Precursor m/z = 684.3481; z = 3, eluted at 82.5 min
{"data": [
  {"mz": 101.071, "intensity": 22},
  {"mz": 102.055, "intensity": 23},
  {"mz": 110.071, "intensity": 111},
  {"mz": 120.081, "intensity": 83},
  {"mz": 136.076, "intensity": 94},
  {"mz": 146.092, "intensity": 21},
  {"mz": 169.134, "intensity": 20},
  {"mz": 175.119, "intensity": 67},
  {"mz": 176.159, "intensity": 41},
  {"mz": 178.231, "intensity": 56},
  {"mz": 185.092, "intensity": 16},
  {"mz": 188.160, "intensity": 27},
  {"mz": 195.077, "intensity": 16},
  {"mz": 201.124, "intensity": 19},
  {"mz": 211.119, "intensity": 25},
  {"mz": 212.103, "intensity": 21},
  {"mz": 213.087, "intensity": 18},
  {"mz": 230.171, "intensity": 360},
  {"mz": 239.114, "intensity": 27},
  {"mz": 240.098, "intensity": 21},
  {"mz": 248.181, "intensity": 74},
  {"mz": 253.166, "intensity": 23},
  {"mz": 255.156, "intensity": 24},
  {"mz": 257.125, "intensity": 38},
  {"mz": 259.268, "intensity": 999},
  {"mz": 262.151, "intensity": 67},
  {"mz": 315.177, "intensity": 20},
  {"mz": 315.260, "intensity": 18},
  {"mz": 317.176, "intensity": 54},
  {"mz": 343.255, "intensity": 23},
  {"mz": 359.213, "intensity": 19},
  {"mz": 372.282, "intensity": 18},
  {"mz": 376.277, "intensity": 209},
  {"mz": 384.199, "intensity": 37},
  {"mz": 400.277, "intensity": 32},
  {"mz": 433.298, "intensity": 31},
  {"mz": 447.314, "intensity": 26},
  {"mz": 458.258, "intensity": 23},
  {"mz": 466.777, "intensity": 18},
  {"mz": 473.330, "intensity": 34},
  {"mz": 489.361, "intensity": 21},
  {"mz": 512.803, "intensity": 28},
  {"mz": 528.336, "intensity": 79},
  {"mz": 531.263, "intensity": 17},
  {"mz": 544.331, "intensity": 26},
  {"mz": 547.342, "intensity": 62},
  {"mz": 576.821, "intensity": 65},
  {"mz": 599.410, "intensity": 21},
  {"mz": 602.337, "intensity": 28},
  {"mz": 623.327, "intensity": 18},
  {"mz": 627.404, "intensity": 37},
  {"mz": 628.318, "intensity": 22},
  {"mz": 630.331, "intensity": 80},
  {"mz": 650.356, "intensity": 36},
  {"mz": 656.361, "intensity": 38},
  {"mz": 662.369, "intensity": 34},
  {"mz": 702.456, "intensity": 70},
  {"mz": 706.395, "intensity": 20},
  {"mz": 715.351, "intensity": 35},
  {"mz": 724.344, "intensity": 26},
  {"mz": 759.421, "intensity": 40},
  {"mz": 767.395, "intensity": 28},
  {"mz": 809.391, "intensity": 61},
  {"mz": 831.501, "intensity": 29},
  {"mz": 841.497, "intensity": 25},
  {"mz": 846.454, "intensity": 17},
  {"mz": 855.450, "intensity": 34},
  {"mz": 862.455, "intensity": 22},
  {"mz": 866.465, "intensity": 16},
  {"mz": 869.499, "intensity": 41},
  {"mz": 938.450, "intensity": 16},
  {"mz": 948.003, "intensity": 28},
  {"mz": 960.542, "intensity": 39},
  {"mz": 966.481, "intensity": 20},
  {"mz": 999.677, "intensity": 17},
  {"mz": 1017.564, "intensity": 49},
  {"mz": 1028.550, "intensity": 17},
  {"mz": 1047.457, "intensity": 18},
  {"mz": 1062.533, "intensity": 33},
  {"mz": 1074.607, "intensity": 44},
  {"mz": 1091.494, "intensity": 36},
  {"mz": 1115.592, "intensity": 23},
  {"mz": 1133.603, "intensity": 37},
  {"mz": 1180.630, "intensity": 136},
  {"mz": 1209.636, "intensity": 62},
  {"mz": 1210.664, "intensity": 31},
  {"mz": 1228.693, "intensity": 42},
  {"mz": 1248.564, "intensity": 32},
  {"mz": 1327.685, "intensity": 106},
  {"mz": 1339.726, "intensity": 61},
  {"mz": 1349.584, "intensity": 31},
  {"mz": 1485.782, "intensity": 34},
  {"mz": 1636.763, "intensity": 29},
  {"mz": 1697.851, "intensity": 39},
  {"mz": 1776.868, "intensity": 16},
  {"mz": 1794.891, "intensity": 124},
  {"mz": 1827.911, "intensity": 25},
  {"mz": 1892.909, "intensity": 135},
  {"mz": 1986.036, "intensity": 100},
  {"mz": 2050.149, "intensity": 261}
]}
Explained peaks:
102.055: Imm-E
120.081: Imm-F
136.076: Imm-Y
175.119: y1
230.171: tag ion
262.151: y2
702.456: b2
724.344: y5
831.501: b3
960.542: b4
1017.564: b5
1091.494: y8
1180.630: b6
1327.685: b7
1349.584: y10
Suggested sequence: [+229.1629]-K[+229.1629]DEEGYFWFESR
Match confidence: 90%
Mods: a TMT 6/10/11-plex tag on the N-terminus and a TMT 6/10/11-plex tag on K1
Elemental formula: C90[13C]8H137N19[15N]2O27
Calculated mass: 2050.0202 Da
Matched intensity: 22%
Cleavages seen: 8 of 11
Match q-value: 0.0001
Protein: Uncharacterized acyl--CoA ligase YtcI (ytcI, C0SPB0)
Residues: 405-416
Species: Bacillus subtilis
Observed mass: 2050.022 Da
Order taken from the database: K1-D2, W8-E10

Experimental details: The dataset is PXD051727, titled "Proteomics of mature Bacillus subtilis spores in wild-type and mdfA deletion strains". The biological source of the sample is Bacillus subtilis PY79. The proteins had been digested by trypsin. Tandem mass spectra were obtained on Orbitrap Fusion.